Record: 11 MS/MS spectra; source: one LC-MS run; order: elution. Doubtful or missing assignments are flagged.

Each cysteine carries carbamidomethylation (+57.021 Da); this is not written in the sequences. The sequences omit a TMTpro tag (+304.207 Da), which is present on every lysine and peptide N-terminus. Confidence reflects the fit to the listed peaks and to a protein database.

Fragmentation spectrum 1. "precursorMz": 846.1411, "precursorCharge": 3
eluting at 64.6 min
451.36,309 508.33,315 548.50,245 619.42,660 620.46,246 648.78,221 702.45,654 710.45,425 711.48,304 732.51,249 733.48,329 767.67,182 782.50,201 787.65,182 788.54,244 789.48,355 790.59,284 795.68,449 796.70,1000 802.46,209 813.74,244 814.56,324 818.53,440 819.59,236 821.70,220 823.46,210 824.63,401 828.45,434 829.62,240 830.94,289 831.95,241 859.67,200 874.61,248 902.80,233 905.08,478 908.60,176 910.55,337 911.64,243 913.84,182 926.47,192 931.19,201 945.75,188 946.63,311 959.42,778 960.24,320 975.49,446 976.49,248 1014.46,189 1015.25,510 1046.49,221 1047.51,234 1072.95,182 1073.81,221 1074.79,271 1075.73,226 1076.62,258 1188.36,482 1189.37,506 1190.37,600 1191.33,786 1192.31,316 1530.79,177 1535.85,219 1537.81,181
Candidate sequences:
1. GTIVLASPGWTTHSISDGK at M+1 (99%)
Elemental formula: C101[13C]14H185N25[15N]4O34
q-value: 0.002
Protein match: Prostaglandin reductase 1 (PTGR1, Q14914)
Location: 82-100
Precursor neutral mass: 2535.401 Da (M+1 peak)
Residues the ladder does not order: G1-V4, P8-T12, S16-D17
Peak annotations:
451.36,309 [y1] 508.33,315 [y2] 548.50,245 [a3] 619.42,660 [n/a] 620.46,246 [n/a] 648.78,221 [n/a] 702.45,654 [n/a] 710.45,425 [y4] 711.48,304 [n/a] 732.51,249 [n/a] 733.48,329 [n/a] 767.67,182 [n/a] 782.50,201 [n/a] 787.65,182 [n/a] 788.54,244 [b5] 789.48,355 [n/a] 790.59,284 [n/a] 795.68,449 [y12++] 796.70,1000 [n/a] 802.46,209 [n/a] 813.74,244 [b13++] 814.56,324 [n/a] 818.53,440 [n/a] 819.59,236 [n/a] 821.70,220 [n/a] 823.46,210 [y5] 824.63,401 [n/a] 828.45,434 [n/a] 829.62,240 [n/a] 830.94,289 [n/a] 831.95,241 [n/a] 859.67,200 [b6] 874.61,248 [y14++] 902.80,233 [n/a] 905.08,478 [n/a] 908.60,176 [n/a] 910.55,337 [y6] 911.64,243 [y6 isotope] 913.84,182 [b15++] 926.47,192 [n/a] 931.19,201 [y15++] 945.75,188 [n/a] 946.63,311 [b7] 959.42,778 [n/a] 960.24,320 [n/a] 975.49,446 [n/a] 976.49,248 [n/a] 1014.46,189 [b17++] 1015.25,510 [n/a] 1046.49,221 [n/a] 1047.51,234 [y7] 1072.95,182 [n/a] 1073.81,221 [n/a] 1074.79,271 [n/a] 1075.73,226 [n/a] 1076.62,258 [n/a] 1188.36,482 [n/a] 1189.37,506 [n/a] 1190.37,600 [n/a] 1191.33,786 [n/a] 1192.31,316 [n/a] 1530.79,177 [n/a] 1535.85,219 [n/a] 1537.81,181 [n/a]

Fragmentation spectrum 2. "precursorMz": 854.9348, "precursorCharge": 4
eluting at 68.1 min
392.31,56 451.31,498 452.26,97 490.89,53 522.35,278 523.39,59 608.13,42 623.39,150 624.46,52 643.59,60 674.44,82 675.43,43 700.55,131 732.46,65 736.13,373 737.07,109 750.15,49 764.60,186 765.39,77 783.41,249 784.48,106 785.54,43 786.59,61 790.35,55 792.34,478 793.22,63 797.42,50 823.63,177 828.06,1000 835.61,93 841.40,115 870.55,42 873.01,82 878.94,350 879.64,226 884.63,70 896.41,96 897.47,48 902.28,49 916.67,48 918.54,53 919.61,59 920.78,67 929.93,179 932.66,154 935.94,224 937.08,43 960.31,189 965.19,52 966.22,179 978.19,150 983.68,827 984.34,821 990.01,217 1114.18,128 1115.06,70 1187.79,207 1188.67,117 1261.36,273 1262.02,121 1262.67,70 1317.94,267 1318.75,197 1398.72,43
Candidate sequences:
1. HTGPGILSM[Oxidation]ANAGPNTN[Deamidated]GSQFFICTAK (40%)
2. HTGPGILSM[Oxidation]ANAGPN[Deamidated]TNGSQFFICTAK (35%)
3. HTGPGILSM[Oxidation]AN[Deamidated]AGPNTNGSQFFICTAK (15%)
Protein match: Peptidyl-prolyl cis-trans isomerase A (PPIA, P62937)
Location: 92-118
Precursor neutral mass: 3415.710 Da
Peak annotations, taking the likeliest candidate:
392.31,56 [y4++] 451.31,498 [y1] 452.26,97 [y1 isotope] 490.89,53 [b7++] 522.35,278 [y2] 523.39,59 [y2 isotope] 608.13,42 [n/a] 623.39,150 [y3] 624.46,52 [y3 isotope] 643.59,60 [b10++] 674.44,82 [n/a] 675.43,43 [n/a] 700.55,131 [b11++] 732.46,65 [n/a] 736.13,373 [b12++] 737.07,109 [n/a] 750.15,49 [n/a] 764.60,186 [b13++] 765.39,77 [n/a] 783.41,249 [y4] 784.48,106 [y4 isotope] 785.54,43 [n/a] 786.59,61 [n/a] 790.35,55 [n/a] 792.34,478 [n/a] 793.22,63 [n/a] 797.42,50 [n/a] 823.63,177 [n/a] 828.06,1000 [n/a] 835.61,93 [n/a] 841.40,115 [n/a] 870.55,42 [n/a] 873.01,82 [n/a] 878.94,350 [n/a] 879.64,226 [n/a] 884.63,70 [n/a] 896.41,96 [y5] 897.47,48 [y5 isotope] 902.28,49 [n/a] 916.67,48 [n/a] 918.54,53 [n/a] 919.61,59 [n/a] 920.78,67 [n/a] 929.93,179 [n/a] 932.66,154 [n/a] 935.94,224 [n/a] 937.08,43 [n/a] 960.31,189 [n/a] 965.19,52 [n/a] 966.22,179 [n/a] 978.19,150 [b17++] 983.68,827 [n/a] 984.34,821 [n/a] 990.01,217 [n/a] 1114.18,128 [b20++] 1115.06,70 [n/a] 1187.79,207 [b21++] 1188.67,117 [n/a] 1261.36,273 [b22++] 1262.02,121 [n/a] 1262.67,70 [n/a] 1317.94,267 [b23++] 1318.75,197 [y8] 1398.72,43 [n/a]

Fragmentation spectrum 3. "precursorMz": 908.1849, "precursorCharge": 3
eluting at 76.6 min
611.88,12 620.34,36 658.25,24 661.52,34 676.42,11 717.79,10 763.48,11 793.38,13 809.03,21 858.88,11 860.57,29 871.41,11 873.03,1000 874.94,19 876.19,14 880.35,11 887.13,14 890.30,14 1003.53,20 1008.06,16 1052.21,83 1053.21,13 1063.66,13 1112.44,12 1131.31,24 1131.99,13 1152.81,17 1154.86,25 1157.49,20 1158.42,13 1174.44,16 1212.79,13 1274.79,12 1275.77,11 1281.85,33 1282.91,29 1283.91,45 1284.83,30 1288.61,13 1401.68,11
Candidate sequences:
1. AEN[Deamidated]GKLVINGNPITIFQER (85%)
Elemental formula: C109[13C]14H202N28[15N]4O36
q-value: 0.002
Protein match: Glyceraldehyde-3-phosphate dehydrogenase (GAPDH, P04406)
Location: 62-80
Precursor neutral mass: 2721.533 Da
Residues the ladder does not order: A1-N3, G4-V7, I8-N11, P12-R19
Peak annotations:
611.88,12 [n/a] 620.34,36 [b3] 658.25,24 [n/a] 661.52,34 [b7++] 676.42,11 [n/a] 717.79,10 [n/a] 763.48,11 [n/a] 793.38,13 [n/a] 809.03,21 [n/a] 858.88,11 [n/a] 860.57,29 [b11++] 871.41,11 [n/a] 873.03,1000 [n/a] 874.94,19 [n/a] 876.19,14 [n/a] 880.35,11 [n/a] 887.13,14 [n/a] 890.30,14 [n/a] 1003.53,20 [y8] 1008.06,16 [n/a] 1052.21,83 [y16++] 1053.21,13 [n/a] 1063.66,13 [n/a] 1112.44,12 [n/a] 1131.31,24 [n/a] 1131.99,13 [n/a] 1152.81,17 [n/a] 1154.86,25 [n/a] 1157.49,20 [y10-NH3] 1158.42,13 [y10-NH3 isotope] 1174.44,16 [n/a] 1212.79,13 [n/a] 1274.79,12 [n/a] 1275.77,11 [n/a] 1281.85,33 [n/a] 1282.91,29 [n/a] 1283.91,45 [n/a] 1284.83,30 [n/a] 1288.61,13 [n/a] 1401.68,11 [n/a]

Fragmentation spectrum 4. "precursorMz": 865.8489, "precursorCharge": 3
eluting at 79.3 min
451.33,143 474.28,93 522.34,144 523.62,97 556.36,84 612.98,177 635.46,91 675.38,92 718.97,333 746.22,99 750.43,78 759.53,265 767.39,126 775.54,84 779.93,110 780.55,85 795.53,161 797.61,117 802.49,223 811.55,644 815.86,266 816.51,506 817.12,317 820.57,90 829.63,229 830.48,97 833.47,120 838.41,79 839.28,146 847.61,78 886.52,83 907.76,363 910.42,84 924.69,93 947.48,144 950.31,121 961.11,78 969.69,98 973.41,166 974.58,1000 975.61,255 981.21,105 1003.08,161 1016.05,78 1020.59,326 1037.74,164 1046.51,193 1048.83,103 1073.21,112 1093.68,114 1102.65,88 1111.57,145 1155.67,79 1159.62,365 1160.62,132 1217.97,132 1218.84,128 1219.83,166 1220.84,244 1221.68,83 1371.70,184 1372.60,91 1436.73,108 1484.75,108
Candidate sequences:
1. GVTIASGGVLPN[Deamidated]IHPELLAK (98%)
Elemental formula: C106[13C]14H201N25[15N]4O33
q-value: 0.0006
Protein match: Core histone macro-H2A.1 (MACROH2A1, O75367)
Location: 97-116
Precursor neutral mass: 2594.525 Da
Residues the ladder does not order: G1-I4, A5-S6, P11-N12, P15-E16
Peak annotations:
451.33,143 [y1] 474.28,93 [n/a] 522.34,144 [y2] 523.62,97 [n/a] 556.36,84 [y7++] 612.98,177 [y8++] 635.46,91 [y3] 675.38,92 [b4] 718.97,333 [y10++] 746.22,99 [n/a] 750.43,78 [n/a] 759.53,265 [n/a] 767.39,126 [n/a] 775.54,84 [y11++] 779.93,110 [n/a] 780.55,85 [n/a] 795.53,161 [n/a] 797.61,117 [n/a] 802.49,223 [b14-H2O++] 811.55,644 [b14++] 815.86,266 [n/a] 816.51,506 [n/a] 817.12,317 [n/a] 820.57,90 [n/a] 829.63,229 [n/a] 830.48,97 [n/a] 833.47,120 [b6] 838.41,79 [n/a] 839.28,146 [n/a] 847.61,78 [n/a] 886.52,83 [n/a] 907.76,363 [n/a] 910.42,84 [n/a] 924.69,93 [b16++] 947.48,144 [b8] 950.31,121 [n/a] 961.11,78 [y16++] 969.69,98 [n/a] 973.41,166 [n/a] 974.58,1000 [y6] 975.61,255 [y6 isotope] 981.21,105 [b17++] 1003.08,161 [n/a] 1016.05,78 [n/a] 1020.59,326 [n/a] 1037.74,164 [b18++] 1046.51,193 [b9] 1048.83,103 [n/a] 1073.21,112 [b19++] 1093.68,114 [n/a] 1102.65,88 [n/a] 1111.57,145 [y7] 1155.67,79 [n/a] 1159.62,365 [b10] 1160.62,132 [b10 isotope] 1217.97,132 [n/a] 1218.84,128 [n/a] 1219.83,166 [n/a] 1220.84,244 [n/a] 1221.68,83 [n/a] 1371.70,184 [b12] 1372.60,91 [b12 isotope] 1436.73,108 [y10] 1484.75,108 [b13]

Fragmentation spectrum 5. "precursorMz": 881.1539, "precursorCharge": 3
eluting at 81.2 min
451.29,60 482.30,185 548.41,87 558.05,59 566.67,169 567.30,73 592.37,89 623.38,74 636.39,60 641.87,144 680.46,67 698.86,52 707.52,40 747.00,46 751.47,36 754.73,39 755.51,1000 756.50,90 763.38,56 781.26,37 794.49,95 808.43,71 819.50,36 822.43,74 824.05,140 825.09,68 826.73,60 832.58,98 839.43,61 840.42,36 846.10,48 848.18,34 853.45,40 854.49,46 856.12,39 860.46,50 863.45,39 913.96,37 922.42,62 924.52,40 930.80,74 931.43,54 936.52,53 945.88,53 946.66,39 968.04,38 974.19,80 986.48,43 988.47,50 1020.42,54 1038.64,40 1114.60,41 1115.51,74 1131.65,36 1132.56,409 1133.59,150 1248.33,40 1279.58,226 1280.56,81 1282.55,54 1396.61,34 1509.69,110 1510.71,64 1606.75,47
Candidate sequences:
1. AFLASPEYVNLPINGN[Deamidated]GKQ (95%)
Elemental formula: C108[13C]14H191N25[15N]4O35
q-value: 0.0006
Protein match: Glutathione S-transferase P (GSTP1, P09211)
Location: 192-210
Precursor neutral mass: 2640.440 Da
Residues the ladder does not order: A1-A4, P6-E7, N16-K18
Peak annotations:
451.29,60 [n/a] 482.30,185 [n/a] 548.41,87 [n/a] 558.05,59 [n/a] 566.67,169 [y8++] 567.30,73 [n/a] 592.37,89 [b8++] 623.38,74 [y9++] 636.39,60 [n/a] 641.87,144 [b9++] 680.46,67 [y10++] 698.86,52 [b10++] 707.52,40 [b4] 747.00,46 [n/a] 751.47,36 [y4] 754.73,39 [n/a] 755.51,1000 [b11++] 756.50,90 [n/a] 763.38,56 [n/a] 781.26,37 [n/a] 794.49,95 [b5] 808.43,71 [y5] 819.50,36 [n/a] 822.43,74 [n/a] 824.05,140 [n/a] 825.09,68 [n/a] 826.73,60 [n/a] 832.58,98 [n/a] 839.43,61 [n/a] 840.42,36 [n/a] 846.10,48 [n/a] 848.18,34 [n/a] 853.45,40 [n/a] 854.49,46 [n/a] 856.12,39 [n/a] 860.46,50 [b13++] 863.45,39 [n/a] 913.96,37 [n/a] 922.42,62 [y6] 924.52,40 [y14++] 930.80,74 [n/a] 931.43,54 [n/a] 936.52,53 [n/a] 945.88,53 [n/a] 946.66,39 [n/a] 968.04,38 [y15++] 974.19,80 [n/a] 986.48,43 [n/a] 988.47,50 [n/a] 1020.42,54 [b7] 1038.64,40 [n/a] 1114.60,41 [y8-H2O] 1115.51,74 [n/a] 1131.65,36 [n/a] 1132.56,409 [y8] 1133.59,150 [n/a] 1248.33,40 [b18++] 1279.58,226 [n/a] 1280.56,81 [n/a] 1282.55,54 [b9] 1396.61,34 [b10] 1509.69,110 [b11] 1510.71,64 [b11 isotope] 1606.75,47 [b12]

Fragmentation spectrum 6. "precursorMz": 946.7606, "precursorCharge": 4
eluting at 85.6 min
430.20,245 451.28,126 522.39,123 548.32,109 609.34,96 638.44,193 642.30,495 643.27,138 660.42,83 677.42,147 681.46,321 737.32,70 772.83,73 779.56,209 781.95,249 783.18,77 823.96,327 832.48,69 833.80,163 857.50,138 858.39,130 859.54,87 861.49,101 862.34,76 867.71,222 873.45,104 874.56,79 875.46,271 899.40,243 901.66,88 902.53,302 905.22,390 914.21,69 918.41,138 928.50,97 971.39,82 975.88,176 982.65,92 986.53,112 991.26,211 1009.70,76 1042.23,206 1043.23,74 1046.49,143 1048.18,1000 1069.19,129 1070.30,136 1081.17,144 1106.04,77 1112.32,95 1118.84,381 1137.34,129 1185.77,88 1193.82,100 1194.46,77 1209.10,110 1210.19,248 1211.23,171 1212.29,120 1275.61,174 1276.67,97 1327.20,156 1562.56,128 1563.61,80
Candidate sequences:
1. NRPTSISWDGLDSGKLYTLVLTDPDAPSR at M+1 (90%)
Elemental formula: C155[13C]14H270N40[15N]4O53
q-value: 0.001
Protein match: Phosphatidylethanolamine-binding protein 1 (PEBP1, P30086)
Location: 48-76
Precursor neutral mass: 3783.013 Da (M+1 peak)
Residues the ladder does not order: N1-D9, G10-D12, S13-K15, Y17-L19, L21-T22, P24-D25, A26-R29
Peak annotations:
430.20,245 [y4] 451.28,126 [n/a] 522.39,123 [n/a] 548.32,109 [n/a] 609.34,96 [n/a] 638.44,193 [n/a] 642.30,495 [y6] 643.27,138 [y6 isotope] 660.42,83 [n/a] 677.42,147 [n/a] 681.46,321 [b9++] 737.32,70 [n/a] 772.83,73 [n/a] 779.56,209 [b16+++] 781.95,249 [n/a] 783.18,77 [n/a] 823.96,327 [b12++] 832.48,69 [a5] 833.80,163 [n/a] 857.50,138 [n/a] 858.39,130 [n/a] 859.54,87 [n/a] 861.49,101 [n/a] 862.34,76 [n/a] 867.71,222 [b13++ or b18+++] 873.45,104 [n/a] 874.56,79 [n/a] 875.46,271 [n/a] 899.40,243 [n/a] 901.66,88 [n/a] 902.53,302 [n/a] 905.22,390 [b19+++] 914.21,69 [n/a] 918.41,138 [n/a] 928.50,97 [n/a] 971.39,82 [y9] 975.88,176 [n/a] 982.65,92 [n/a] 986.53,112 [n/a] 991.26,211 [n/a] 1009.70,76 [b22+++] 1042.23,206 [n/a] 1043.23,74 [n/a] 1046.49,143 [n/a] 1048.18,1000 [b23+++] 1069.19,129 [y17++] 1070.30,136 [y10 or y27+++] 1081.17,144 [n/a] 1106.04,77 [n/a] 1112.32,95 [b15++] 1118.84,381 [b25+++] 1137.34,129 [n/a] 1185.77,88 [n/a] 1193.82,100 [n/a] 1194.46,77 [n/a] 1209.10,110 [n/a] 1210.19,248 [n/a] 1211.23,171 [n/a] 1212.29,120 [n/a] 1275.61,174 [n/a] 1276.67,97 [n/a] 1327.20,156 [n/a] 1562.56,128 [b23-H2O++] 1563.61,80 [n/a]

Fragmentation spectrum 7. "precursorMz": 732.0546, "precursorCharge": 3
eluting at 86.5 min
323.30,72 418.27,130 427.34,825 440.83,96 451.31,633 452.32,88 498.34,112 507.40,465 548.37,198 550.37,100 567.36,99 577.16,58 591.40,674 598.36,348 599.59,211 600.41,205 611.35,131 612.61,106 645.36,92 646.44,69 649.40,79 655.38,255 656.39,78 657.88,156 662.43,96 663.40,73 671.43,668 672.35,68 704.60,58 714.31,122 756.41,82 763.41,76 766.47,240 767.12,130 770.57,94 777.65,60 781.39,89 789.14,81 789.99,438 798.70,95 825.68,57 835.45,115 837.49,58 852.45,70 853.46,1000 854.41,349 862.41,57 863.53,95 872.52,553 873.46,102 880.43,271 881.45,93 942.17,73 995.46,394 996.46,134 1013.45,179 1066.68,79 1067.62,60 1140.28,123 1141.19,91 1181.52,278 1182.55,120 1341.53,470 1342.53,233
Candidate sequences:
1. SIQ[Deamidated]FVDWCPTGFK (95%)
Elemental formula: C90[13C]14H154N18[15N]4O27S
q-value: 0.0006
Precursor neutral mass: 2193.142 Da
Residues the ladder does not order: S1-F4
Peak annotations:
323.30,72 [n/a] 418.27,130 [n/a] 427.34,825 [y5++] 440.83,96 [b5++] 451.31,633 [y1] 452.32,88 [y1 isotope] 498.34,112 [b6++ or y6-H2O++] 507.40,465 [y6++] 548.37,198 [n/a] 550.37,100 [n/a] 567.36,99 [n/a] 577.16,58 [n/a] 591.40,674 [b7++] 598.36,348 [y2] 599.59,211 [n/a] 600.41,205 [n/a] 611.35,131 [n/a] 612.61,106 [n/a] 645.36,92 [n/a] 646.44,69 [n/a] 649.40,79 [n/a] 655.38,255 [y3] 656.39,78 [y3 isotope] 657.88,156 [y8++] 662.43,96 [b8-H2O++] 663.40,73 [n/a] 671.43,668 [b8++] 672.35,68 [n/a] 704.60,58 [n/a] 714.31,122 [n/a] 756.41,82 [y4] 763.41,76 [b4-H2O] 766.47,240 [n/a] 767.12,130 [n/a] 770.57,94 [b10++] 777.65,60 [n/a] 781.39,89 [b4] 789.14,81 [n/a] 789.99,438 [b11-H2O++] 798.70,95 [b11++] 825.68,57 [n/a] 835.45,115 [y5-H2O] 837.49,58 [n/a] 852.45,70 [a5] 853.46,1000 [y5] 854.41,349 [y5 isotope] 862.41,57 [b5-H2O] 863.53,95 [n/a] 872.52,553 [b12++] 873.46,102 [n/a] 880.43,271 [b5] 881.45,93 [b5 isotope] 942.17,73 [n/a] 995.46,394 [b6] 996.46,134 [b6 isotope] 1013.45,179 [y6] 1066.68,79 [n/a] 1067.62,60 [n/a] 1140.28,123 [n/a] 1141.19,91 [n/a] 1181.52,278 [b7] 1182.55,120 [b7 isotope] 1341.53,470 [b8] 1342.53,233 [b8 isotope]

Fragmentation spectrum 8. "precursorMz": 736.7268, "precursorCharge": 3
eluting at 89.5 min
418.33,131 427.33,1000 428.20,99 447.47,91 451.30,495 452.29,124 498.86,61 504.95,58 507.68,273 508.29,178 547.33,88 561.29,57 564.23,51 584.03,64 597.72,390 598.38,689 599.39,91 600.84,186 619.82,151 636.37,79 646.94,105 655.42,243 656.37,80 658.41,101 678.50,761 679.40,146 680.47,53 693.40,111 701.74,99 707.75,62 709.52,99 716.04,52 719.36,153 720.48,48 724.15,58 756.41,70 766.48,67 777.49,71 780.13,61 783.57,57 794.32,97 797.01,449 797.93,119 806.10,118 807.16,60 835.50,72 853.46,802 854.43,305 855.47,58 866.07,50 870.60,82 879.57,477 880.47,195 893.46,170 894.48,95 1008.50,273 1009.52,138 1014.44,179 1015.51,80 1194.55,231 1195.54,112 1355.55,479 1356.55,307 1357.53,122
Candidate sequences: no confident match
Precursor neutral mass: 2207.159 Da

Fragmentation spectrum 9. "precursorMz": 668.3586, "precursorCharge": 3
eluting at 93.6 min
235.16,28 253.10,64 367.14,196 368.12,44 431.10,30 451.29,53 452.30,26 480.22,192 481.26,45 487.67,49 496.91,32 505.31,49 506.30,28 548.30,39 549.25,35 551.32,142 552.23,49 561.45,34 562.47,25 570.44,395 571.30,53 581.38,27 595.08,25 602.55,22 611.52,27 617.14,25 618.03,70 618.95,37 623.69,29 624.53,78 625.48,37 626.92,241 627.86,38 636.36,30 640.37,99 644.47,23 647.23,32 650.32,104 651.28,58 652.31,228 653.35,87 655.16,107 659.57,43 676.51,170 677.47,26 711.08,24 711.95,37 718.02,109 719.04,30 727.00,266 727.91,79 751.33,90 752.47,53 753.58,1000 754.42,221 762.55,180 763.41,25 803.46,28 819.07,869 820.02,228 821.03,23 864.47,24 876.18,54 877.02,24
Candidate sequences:
1. LMNESLM[Oxidation]LVTALNPH (90%)
Elemental formula: C81[13C]7H148N20[15N]2O26S2
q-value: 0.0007
Protein match: Fumarate hydratase, mitochondrial (FH, P07954)
Location: 448-462
Precursor neutral mass: 2002.054 Da
Residues the ladder does not order: L1-M7, P14-H15
Peak annotations:
235.16,28 [n/a] 253.10,64 [y2] 367.14,196 [y3] 368.12,44 [y3 isotope] 431.10,30 [n/a] 451.29,53 [n/a] 452.30,26 [n/a] 480.22,192 [y4] 481.26,45 [y4 isotope] 487.67,49 [n/a] 496.91,32 [n/a] 505.31,49 [n/a] 506.30,28 [n/a] 548.30,39 [n/a] 549.25,35 [n/a] 551.32,142 [y5] 552.23,49 [y5 isotope] 561.45,34 [n/a] 562.47,25 [n/a] 570.44,395 [b7++] 571.30,53 [n/a] 581.38,27 [n/a] 595.08,25 [n/a] 602.55,22 [n/a] 611.52,27 [n/a] 617.14,25 [n/a] 618.03,70 [n/a] 618.95,37 [n/a] 623.69,29 [n/a] 624.53,78 [n/a] 625.48,37 [n/a] 626.92,241 [b8++] 627.86,38 [n/a] 636.36,30 [n/a] 640.37,99 [n/a] 644.47,23 [n/a] 647.23,32 [n/a] 650.32,104 [n/a] 651.28,58 [n/a] 652.31,228 [y6] 653.35,87 [y6 isotope] 655.16,107 [n/a] 659.57,43 [n/a] 676.51,170 [b9++] 677.47,26 [n/a] 711.08,24 [n/a] 711.95,37 [n/a] 718.02,109 [b10-H2O++] 719.04,30 [n/a] 727.00,266 [b10++] 727.91,79 [n/a] 751.33,90 [y7] 752.47,53 [y7 isotope] 753.58,1000 [b11-H2O++] 754.42,221 [n/a] 762.55,180 [b11++] 763.41,25 [n/a] 803.46,28 [n/a] 819.07,869 [b12++] 820.02,228 [n/a] 821.03,23 [n/a] 864.47,24 [y8] 876.18,54 [n/a] 877.02,24 [n/a]

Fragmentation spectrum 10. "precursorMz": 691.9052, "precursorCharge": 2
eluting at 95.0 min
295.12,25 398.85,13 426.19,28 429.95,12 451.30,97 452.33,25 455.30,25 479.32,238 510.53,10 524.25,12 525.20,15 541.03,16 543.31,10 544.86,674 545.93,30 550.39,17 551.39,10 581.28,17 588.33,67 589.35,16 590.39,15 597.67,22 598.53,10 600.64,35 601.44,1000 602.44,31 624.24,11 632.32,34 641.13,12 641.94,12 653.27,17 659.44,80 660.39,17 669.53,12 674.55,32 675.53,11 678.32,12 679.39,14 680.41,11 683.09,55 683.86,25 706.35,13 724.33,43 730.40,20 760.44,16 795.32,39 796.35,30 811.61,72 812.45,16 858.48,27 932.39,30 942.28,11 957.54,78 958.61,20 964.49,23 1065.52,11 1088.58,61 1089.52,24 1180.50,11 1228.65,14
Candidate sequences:
1. QLIAQVMLY (90%)
Elemental formula: C58[13C]7H108N12[15N]2O16S
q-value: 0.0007
Protein match: Cytoplasmic dynein 1 heavy chain 1 (DYNC1H1, Q14204)
Location: 2047-2055
Precursor neutral mass: 1381.796 Da
Residues the ladder does not order: Q1-I3, L8-Y9
Peak annotations:
295.12,25 [y2] 398.85,13 [n/a] 426.19,28 [y3] 429.95,12 [n/a] 451.30,97 [n/a] 452.33,25 [n/a] 455.30,25 [n/a] 479.32,238 [b6++] 510.53,10 [n/a] 524.25,12 [n/a] 525.20,15 [n/a] 541.03,16 [n/a] 543.31,10 [n/a] 544.86,674 [n/a] 545.93,30 [n/a] 550.39,17 [n/a] 551.39,10 [n/a] 581.28,17 [n/a] 588.33,67 [n/a] 589.35,16 [n/a] 590.39,15 [n/a] 597.67,22 [n/a] 598.53,10 [n/a] 600.64,35 [n/a] 601.44,1000 [n/a] 602.44,31 [n/a] 624.24,11 [n/a] 632.32,34 [n/a] 641.13,12 [n/a] 641.94,12 [n/a] 653.27,17 [n/a] 659.44,80 [b3] 660.39,17 [b3 isotope] 669.53,12 [n/a] 674.55,32 [n/a] 675.53,11 [n/a] 678.32,12 [n/a] 679.39,14 [n/a] 680.41,11 [n/a] 683.09,55 [p-H2O++] 683.86,25 [n/a] 706.35,13 [n/a] 724.33,43 [y6] 730.40,20 [b4] 760.44,16 [n/a] 795.32,39 [n/a] 796.35,30 [n/a] 811.61,72 [n/a] 812.45,16 [n/a] 858.48,27 [b5] 932.39,30 [y8-H2O] 942.28,11 [n/a] 957.54,78 [b6] 958.61,20 [b6 isotope] 964.49,23 [n/a] 1065.52,11 [n/a] 1088.58,61 [b7] 1089.52,24 [b7 isotope] 1180.50,11 [n/a] 1228.65,14 [n/a]

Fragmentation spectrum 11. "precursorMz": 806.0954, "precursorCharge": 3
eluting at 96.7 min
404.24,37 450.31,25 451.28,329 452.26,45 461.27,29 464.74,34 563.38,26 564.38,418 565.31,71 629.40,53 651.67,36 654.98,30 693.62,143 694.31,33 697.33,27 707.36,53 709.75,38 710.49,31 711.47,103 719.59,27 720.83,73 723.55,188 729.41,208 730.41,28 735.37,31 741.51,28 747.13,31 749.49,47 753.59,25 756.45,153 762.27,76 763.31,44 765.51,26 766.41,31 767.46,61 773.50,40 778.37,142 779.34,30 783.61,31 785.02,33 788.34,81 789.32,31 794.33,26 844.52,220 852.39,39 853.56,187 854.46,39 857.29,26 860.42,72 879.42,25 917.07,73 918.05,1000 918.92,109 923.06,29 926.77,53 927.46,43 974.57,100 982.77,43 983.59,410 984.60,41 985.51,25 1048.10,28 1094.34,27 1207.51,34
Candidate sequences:
1. QMSDSQLYEAFTFLK (99%)
Elemental formula: C98[13C]14H172N20[15N]4O32S
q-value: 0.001
Protein match: Dihydropyrimidinase-related protein 1 (CRMP1, Q14194)
Location: 175-189
Precursor neutral mass: 2415.264 Da
Residues the ladder does not order: Q1-D4, S5-A10, F11-T12
Peak annotations:
404.24,37 [n/a] 450.31,25 [n/a] 451.28,329 [y1] 452.26,45 [y1 isotope] 461.27,29 [n/a] 464.74,34 [n/a] 563.38,26 [n/a] 564.38,418 [y2] 565.31,71 [y2 isotope] 629.40,53 [n/a] 651.67,36 [n/a] 654.98,30 [n/a] 693.62,143 [n/a] 694.31,33 [n/a] 697.33,27 [n/a] 707.36,53 [n/a] 709.75,38 [n/a] 710.49,31 [n/a] 711.47,103 [y3] 719.59,27 [n/a] 720.83,73 [n/a] 723.55,188 [n/a] 729.41,208 [b10++] 730.41,28 [n/a] 735.37,31 [n/a] 741.51,28 [n/a] 747.13,31 [n/a] 749.49,47 [n/a] 753.59,25 [n/a] 756.45,153 [n/a] 762.27,76 [n/a] 763.31,44 [n/a] 765.51,26 [n/a] 766.41,31 [b4] 767.46,61 [n/a] 773.50,40 [n/a] 778.37,142 [n/a] 779.34,30 [n/a] 783.61,31 [n/a] 785.02,33 [n/a] 788.34,81 [n/a] 789.32,31 [n/a] 794.33,26 [n/a] 844.52,220 [b12-H2O++] 852.39,39 [n/a] 853.56,187 [b12++] 854.46,39 [n/a] 857.29,26 [n/a] 860.42,72 [n/a] 879.42,25 [n/a] 917.07,73 [n/a] 918.05,1000 [b13-H2O++ or y13-H2O++] 918.92,109 [n/a] 923.06,29 [n/a] 926.77,53 [n/a] 927.46,43 [n/a] 974.57,100 [b14-H2O++] 982.77,43 [n/a] 983.59,410 [b14++] 984.60,41 [n/a] 985.51,25 [n/a] 1048.10,28 [n/a] 1094.34,27 [n/a] 1207.51,34 [n/a]

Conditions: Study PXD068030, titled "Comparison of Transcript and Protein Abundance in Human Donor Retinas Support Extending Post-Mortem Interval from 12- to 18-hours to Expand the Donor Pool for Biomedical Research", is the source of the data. This sample is of Homo sapiens origin. The sample: material: retina (macular punch inferior to fovea); mixed in multiplex: post-mortem interval 12 h and 18 h, 7 donors; fraction: high pH fraction 31% acetonitrile. Proteins were digested with trypsin. Setup: Orbitrap Eclipse, CID. Fragment masses are of low resolution, good to about 0.5 m/z.